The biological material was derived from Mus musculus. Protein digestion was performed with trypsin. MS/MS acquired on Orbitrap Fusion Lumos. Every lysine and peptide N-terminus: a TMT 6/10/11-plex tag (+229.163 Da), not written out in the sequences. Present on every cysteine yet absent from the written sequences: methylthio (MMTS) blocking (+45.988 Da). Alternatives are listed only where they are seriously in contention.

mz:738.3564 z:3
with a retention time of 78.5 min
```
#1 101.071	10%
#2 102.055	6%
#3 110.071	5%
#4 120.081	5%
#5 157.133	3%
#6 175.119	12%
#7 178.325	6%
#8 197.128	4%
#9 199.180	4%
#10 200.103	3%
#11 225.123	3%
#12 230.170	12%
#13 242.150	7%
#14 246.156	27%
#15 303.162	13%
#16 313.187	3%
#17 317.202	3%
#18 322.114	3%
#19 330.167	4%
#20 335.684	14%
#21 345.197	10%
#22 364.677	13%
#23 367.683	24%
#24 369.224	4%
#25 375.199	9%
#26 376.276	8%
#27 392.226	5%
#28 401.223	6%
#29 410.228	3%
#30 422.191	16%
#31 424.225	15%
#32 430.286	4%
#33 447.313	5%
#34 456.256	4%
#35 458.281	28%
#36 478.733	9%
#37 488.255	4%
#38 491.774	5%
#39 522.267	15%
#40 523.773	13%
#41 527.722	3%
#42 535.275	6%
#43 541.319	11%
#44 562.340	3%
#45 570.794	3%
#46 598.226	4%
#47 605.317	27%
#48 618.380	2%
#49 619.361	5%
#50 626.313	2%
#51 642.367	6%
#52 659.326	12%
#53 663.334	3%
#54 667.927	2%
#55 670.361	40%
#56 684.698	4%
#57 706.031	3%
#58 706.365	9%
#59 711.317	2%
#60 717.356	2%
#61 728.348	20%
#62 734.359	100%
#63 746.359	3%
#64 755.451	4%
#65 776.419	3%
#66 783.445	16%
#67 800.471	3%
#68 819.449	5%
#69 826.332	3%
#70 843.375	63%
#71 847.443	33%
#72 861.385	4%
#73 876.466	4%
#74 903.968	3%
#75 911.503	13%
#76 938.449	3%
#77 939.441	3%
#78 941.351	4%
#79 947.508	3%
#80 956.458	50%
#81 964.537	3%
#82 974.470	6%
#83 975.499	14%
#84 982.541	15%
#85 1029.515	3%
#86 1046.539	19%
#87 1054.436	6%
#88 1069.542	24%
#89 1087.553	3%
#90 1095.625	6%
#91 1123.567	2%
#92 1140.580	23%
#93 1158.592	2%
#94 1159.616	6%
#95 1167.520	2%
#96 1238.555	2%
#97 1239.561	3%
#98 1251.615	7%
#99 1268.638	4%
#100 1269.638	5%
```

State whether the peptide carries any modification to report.
Yes. Present: oxidation on M3 and phosphorylation on S11.

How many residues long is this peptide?
Residue count: 16.

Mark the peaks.
175.119 (y1+), 246.156 (y2+), 375.199 (y3+), 522.267 (y4+), 659.326 (y5+), 330.167 (y5++), 826.332 (y6+), 941.351 (y7+), 1054.436 (y8+), 527.722 (y8++), 1167.520 (y9+), 1238.555 (y10+), 345.197 (b1+), 458.281 (b2+), 605.317 (b3+), 734.359 (b4+), 847.443 (b5+), 975.499 (b6+), 1046.539 (b7+), 1159.616 (b8+), 728.348 (y6-H3PO4+), 364.677 (y6-H3PO4++), 843.375 (y7-H3PO4+), 422.191 (y7-H3PO4++), 956.458 (y8-H3PO4+), 478.733 (y8-H3PO4++), 1069.542 (y9-H3PO4+), 535.275 (y9-H3PO4++), 1140.580 (y10-H3PO4+), 570.794 (y10-H3PO4++), 1268.638 (y11-H3PO4+), 541.319 (b3-CH4SO+), 670.361 (b4-CH4SO+), 783.445 (b5-CH4SO+), 911.503 (b6-CH4SO+), 982.541 (b7-CH4SO+), 1029.515 (b7-NH3+), 1095.625 (b8-CH4SO+), 317.202 (a1+), 430.286 (a2+), 706.365 (a4+), 819.449 (a5+), 947.508 (a6+), 200.103 (QA internal), 242.150 (LQ internal), 313.187 (LQA internal), 101.071 (imm(Q)), 102.055 (imm(E)), 110.071 (imm(H)), 120.081 (imm(F)), 230.170 (tag ion), 1239.561 (y10+ isotope), 1269.638 (y11-H3PO4+ isotope)

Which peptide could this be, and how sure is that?
1. DLM[Oxidation]ELQALIDS[Phospho]HFEAR [near certain]

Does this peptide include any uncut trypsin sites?
No missed sites.

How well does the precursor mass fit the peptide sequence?
Calc. m/z 738.3552, error +1.6 ppm.

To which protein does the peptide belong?
Troponin T, fast skeletal muscle (Tnnt3, Q9QZ47), residues 81 to 96.